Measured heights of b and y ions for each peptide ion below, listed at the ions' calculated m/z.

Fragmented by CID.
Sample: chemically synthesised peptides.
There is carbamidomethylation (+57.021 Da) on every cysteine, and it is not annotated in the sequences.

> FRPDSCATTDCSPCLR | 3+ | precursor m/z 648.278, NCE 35
201.118	1	b3 2+
258.632	3	b4 2+
273.147	12	y4 2+
288.203	5	y2
302.148	1	b5 2+
304.177	10	b2
316.663	3	y5 2+
382.163	4	b6 2+
396.678	19	y6 2+
401.230	1	b3
417.682	15	b7 2+
448.234	11	y3
454.192	14	y7 2+
468.206	58	b8 2+
504.716	30	y8 2+
516.257	7	b4
518.729	42	b9 2+
545.286	89	y4
555.239	28	y9 2+
576.243	100	b10 2+
590.758	15	y10 2+
603.289	7	b5
632.318	73	y5
656.258	9	b11 2+
670.773	2	y11 2+
699.774	83	b12 2+
714.289	4	y12 2+
748.301	7	b13 2+
763.319	10	b6
771.803	5	y13 2+
792.349	60	y6
820.329	19	y14 2+
828.316	7	b14 2+
834.356	22	b7
884.858	48	b15 2+
898.380	4	y15 2+
907.376	61	y7
935.404	19	b8
1008.424	22	y8
1036.452	8	b9
1109.471	6	y9
1151.479	9	b10
1180.509	1	y10
1311.509	2	b11
1398.541	5	b12

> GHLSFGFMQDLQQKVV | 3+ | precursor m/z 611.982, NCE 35
195.088	1	b2
198.106	1	b4 2+
217.155	1	y2
237.158	1	y4 2+
300.150	1	b6 2+
301.187	1	y5 2+
308.172	1	b3
345.250	1	y3
373.685	1	b7 2+
395.204	1	b4
415.243	1	y7 2+
439.205	3	b8 2+
473.308	1	y4
479.272	1	y8 2+
503.234	5	b9 2+
542.272	1	b5
544.792	2	y9 2+
560.748	3	b10 2+
601.367	1	y5
617.290	1	b11 2+
618.326	1	y10 2+
681.319	3	b12 2+
714.451	1	y6
720.371	1	y12 2+
745.348	8	b13 2+
746.362	3	b7
763.887	1	y13 2+
809.396	100	b14 2+
820.429	1	y14 2+
829.478	1	y7
858.930	68	b15 2+
877.403	1	b8
957.536	1	y8
1005.461	1	b9
1120.488	1	b10
1233.572	1	b11
1361.631	1	b12
1489.689	1	b13

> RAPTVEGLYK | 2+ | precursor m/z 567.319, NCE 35
228.146	1	b2
263.161	1	b5 2+
310.176	31	y2
325.198	1	b3
327.682	2	b6 2+
356.193	4	b7 2+
412.735	3	b8 2+
423.260	3	y3
426.246	3	b4
453.750	2	y8 2+
480.282	33	y4
489.269	1	y9 2+
494.267	3	b9 2+
525.314	8	b5
609.324	7	y5
654.357	37	b6
708.393	2	y6
711.378	30	b7
809.440	1	y7
824.462	100	b8
906.493	8	y8
977.530	9	y9
987.526	59	b9

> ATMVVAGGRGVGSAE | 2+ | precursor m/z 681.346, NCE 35
219.098	7	y2
304.133	3	b3
306.130	4	y3
338.175	1	y7 2+
363.151	25	y4
395.196	1	y9 2+
403.201	11	b4
422.229	1	b9 2+
450.740	1	b10 2+
462.219	4	y5
480.249	2	y11 2+
500.274	6	b11 2+
502.269	17	b5
519.241	18	y6
528.785	8	b12 2+
529.783	1	y12 2+
572.301	12	b13 2+
573.307	27	b6
595.303	7	y13 2+
607.819	36	b14 2+
630.328	14	b7
645.827	2	y14 2+
675.342	2	y7
687.349	1	b8
732.363	22	y8
789.385	73	y9
843.451	25	b9
860.422	53	y10
900.472	8	b10
959.490	27	y11
999.540	100	b11
1056.562	17	b12
1058.559	6	y12
1143.594	17	b13
1189.599	1	y13
1214.631	4	b14

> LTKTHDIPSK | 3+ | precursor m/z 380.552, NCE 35
147.113	10	y1
166.102	2	y3 2+
172.121	1	b3 2+
215.139	13	b2
234.145	5	y2
280.158	3	y5 2+
291.174	13	b5 2+
331.198	49	y3
343.234	24	b3
348.687	50	y6 2+
399.211	15	y7 2+
405.229	17	b7 2+
444.282	27	y4
453.756	6	b8 2+
463.259	77	y8 2+
497.272	29	b9 2+
513.783	100	y9 2+
559.309	19	y5
581.341	2	b5
696.367	15	y6
797.415	6	y7
809.452	5	b7
906.504	1	b8